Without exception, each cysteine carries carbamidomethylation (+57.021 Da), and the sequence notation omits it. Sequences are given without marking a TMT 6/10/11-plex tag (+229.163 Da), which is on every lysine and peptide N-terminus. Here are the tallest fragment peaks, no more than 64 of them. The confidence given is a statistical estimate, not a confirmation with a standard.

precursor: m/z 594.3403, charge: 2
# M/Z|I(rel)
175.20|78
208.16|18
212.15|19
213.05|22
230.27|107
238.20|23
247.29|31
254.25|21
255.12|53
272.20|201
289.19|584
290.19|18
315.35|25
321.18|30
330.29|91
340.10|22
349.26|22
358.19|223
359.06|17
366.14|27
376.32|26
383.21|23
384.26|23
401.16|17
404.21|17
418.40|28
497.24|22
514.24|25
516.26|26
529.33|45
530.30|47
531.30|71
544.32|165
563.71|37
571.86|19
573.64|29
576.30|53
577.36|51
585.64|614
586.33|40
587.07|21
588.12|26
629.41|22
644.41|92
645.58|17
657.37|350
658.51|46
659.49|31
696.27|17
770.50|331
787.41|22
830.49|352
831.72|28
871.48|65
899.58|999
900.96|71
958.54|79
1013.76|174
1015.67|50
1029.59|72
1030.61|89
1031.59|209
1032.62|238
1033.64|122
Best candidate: QWLLENR
Est. probability: 99%
Theoretical neutral mass: 1186.6661 Da; Intensity explained: 69%; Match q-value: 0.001; Protein: acetyl-CoA carboxytransferase (PAPYR_5624, A0ABQ8UHD7); Organism: Paratrimastix pyriformis; Measured neutral mass: 1186.666 Da; Residues whose order the peaks leave open: none
Peak labels: 175.20 (y1), 289.19 (y2), 531.30 (y4), 644.41 (y5), 830.49 (y6), 358.19 (b1), 544.32 (b2), 657.37 (b3), 770.50 (b4), 899.58 (b5), 1013.76 (b6), 272.20 (y2-NH3), 401.16 (y3-NH3), 514.24 (y4-NH3), 330.29 (a1), 516.26 (a2), 629.41 (a3), 585.64 (precursor-H2O++), 359.06 (b1 M+1), 645.58 (y5 M+1), 658.51 (b3 M+1)

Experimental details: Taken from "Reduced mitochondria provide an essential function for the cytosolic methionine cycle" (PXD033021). The biological material was derived from Paratrimastix pyriformis. The sample: material: cells; tmt channels: differential centrifugation subcellular fractions (LOPIT). Enzyme used for proteolysis: trypsin. The peptide ions were fragmented by CID; the mass spectrometer was Orbitrap Fusion. Fragment tolerance: 0.5 m/z.